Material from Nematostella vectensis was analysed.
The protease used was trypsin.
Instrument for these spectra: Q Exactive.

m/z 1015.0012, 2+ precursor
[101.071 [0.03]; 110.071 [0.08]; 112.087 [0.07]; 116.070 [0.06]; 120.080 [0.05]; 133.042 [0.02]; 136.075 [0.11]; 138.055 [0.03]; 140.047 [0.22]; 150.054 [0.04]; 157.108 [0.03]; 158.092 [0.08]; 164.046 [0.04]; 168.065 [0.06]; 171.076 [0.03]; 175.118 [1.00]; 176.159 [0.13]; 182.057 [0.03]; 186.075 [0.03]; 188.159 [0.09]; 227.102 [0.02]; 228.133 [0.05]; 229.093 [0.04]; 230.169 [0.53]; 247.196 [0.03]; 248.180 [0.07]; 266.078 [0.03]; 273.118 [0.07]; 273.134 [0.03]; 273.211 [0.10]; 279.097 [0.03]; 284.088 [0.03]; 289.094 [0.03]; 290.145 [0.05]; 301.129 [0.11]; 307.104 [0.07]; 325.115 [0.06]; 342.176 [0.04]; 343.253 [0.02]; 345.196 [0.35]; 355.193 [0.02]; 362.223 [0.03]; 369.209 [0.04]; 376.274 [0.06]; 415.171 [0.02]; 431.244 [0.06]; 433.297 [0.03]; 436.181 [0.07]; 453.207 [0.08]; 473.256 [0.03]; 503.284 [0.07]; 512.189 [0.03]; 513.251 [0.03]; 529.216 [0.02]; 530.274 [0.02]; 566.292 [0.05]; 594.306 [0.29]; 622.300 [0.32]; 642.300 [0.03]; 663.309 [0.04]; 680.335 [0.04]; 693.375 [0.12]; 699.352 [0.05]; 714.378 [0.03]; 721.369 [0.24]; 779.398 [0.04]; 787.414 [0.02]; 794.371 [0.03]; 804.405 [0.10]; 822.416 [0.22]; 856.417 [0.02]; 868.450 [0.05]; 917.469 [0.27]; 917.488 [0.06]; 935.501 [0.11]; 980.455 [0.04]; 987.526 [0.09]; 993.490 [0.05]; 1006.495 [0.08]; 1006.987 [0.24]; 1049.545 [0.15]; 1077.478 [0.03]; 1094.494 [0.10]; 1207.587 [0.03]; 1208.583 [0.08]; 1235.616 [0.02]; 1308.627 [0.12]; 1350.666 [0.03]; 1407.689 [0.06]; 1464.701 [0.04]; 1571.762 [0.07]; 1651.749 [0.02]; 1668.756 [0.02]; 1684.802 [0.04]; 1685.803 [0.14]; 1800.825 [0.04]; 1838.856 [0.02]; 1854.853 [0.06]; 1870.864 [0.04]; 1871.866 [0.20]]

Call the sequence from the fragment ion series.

The precursor sits at m/z 1015.0012 with charge 2+, so the neutral mass is 2027.988 Da.

y ladder, starting at 19.018 for water plus a proton, read from the C-terminus:
y1 175.118: +156.100 = R
y2 290.145: +115.027 = D
y3 453.207: +163.062 = Y
y4 566.292: +113.085 = L/I
y5 680.335: +114.043 = N
y6 794.371: +114.036 = N
y7 980.455: +186.084 = W
y8 1094.494: +114.039 = N
y9 1207.587: +113.093 = L/I
y10 1308.627: +101.040 = T
y11 1407.689: +99.062 = V
y13 1684.802: +277.113 = perhaps N + Y (order unknown)
Remainder from the last y ion to MH+: 344.19 = D with the terminal +229.16

b-ion series, N-terminus onward, starting at 1.007 (a proton):
b1 345.196: +344.189 = D with the terminal +229.16
b3 622.300: +277.104 = perhaps N + Y (order unknown)
b4 721.369: +99.069 = V
b5 822.416: +101.047 = T
b6 935.501: +113.085 = L/I
b7 1049.545: +114.044 = N
b8 1235.616: +186.071 = W

Combined: [TMT6plex]-D(277.104 Da)VTLNWNNLYDR. These steps give only the mass of each gap. Leu and Ile weigh the same, so both are written L.

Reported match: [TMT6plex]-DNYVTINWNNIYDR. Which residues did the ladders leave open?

Gap 277.104 -> NY (277.106)
The peptide's calculated mass is 2027.990 Da.

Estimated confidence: 0.99
Peaks accounted for: 175.12: y1; 230.17: intact tag; 345.20: b1; 622.30: b3; 594.31: a3; 721.37: b4; 822.42: b5; 1049.55: b7; 693.38: a4; 1308.63: y10; 136.08: imm Y; 301.13: NW internal; 935.50: b6; 804.41: b5-18; 1094.49: y8; 158.09: y1-17; 453.21: y3; 112.09: imm R-17; 273.12: y2-17; 436.18: y3-17; 431.24: a2; 917.49: b6-18; 1407.69: y11; 566.29: y4; 228.13: IN internal; 290.15: y2; 980.46: y7; 342.18: NNI internal; 1684.80: y13; 680.34: y5; 663.31: y5-17; 229.09: NN internal; 1207.59: y9; 273.13: NW-28 internal; 1077.48: y8-17; 157.11: y1-18; 794.37: y6; 279.10: YD internal; 415.17: NWN internal; 529.22: NWNN internal; 1235.62: b8